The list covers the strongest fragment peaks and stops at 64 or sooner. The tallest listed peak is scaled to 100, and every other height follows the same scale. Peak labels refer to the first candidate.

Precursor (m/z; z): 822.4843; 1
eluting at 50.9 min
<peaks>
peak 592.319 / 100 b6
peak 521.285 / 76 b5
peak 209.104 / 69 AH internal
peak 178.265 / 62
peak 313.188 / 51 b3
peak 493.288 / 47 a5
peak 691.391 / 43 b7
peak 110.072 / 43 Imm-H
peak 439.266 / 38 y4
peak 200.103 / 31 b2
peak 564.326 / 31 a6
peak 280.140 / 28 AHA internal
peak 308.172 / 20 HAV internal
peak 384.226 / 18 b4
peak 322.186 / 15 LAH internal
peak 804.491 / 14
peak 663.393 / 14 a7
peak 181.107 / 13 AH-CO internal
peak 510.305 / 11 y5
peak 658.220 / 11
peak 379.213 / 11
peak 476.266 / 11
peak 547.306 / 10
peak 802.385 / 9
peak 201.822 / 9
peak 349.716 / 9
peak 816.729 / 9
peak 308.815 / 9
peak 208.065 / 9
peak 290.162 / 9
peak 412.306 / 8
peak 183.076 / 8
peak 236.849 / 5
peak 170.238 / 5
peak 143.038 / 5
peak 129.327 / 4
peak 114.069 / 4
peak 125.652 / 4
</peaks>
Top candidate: AQLAHAVL - 99%
PTMs: none | Formula: C37H63N11O10 | Precursor mass error: +1.3 ppm | Cleavages seen: 6 of 7 | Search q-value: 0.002 | Protein: Syntaxin-binding protein 2 (STXBP2, Q15833) | Precursor neutral mass: 821.477 Da

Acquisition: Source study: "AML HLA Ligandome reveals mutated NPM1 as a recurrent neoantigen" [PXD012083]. Source species: Homo sapiens. The spectra come from peptides that were not subjected to protease digestion. The method of fragmentation was HCD.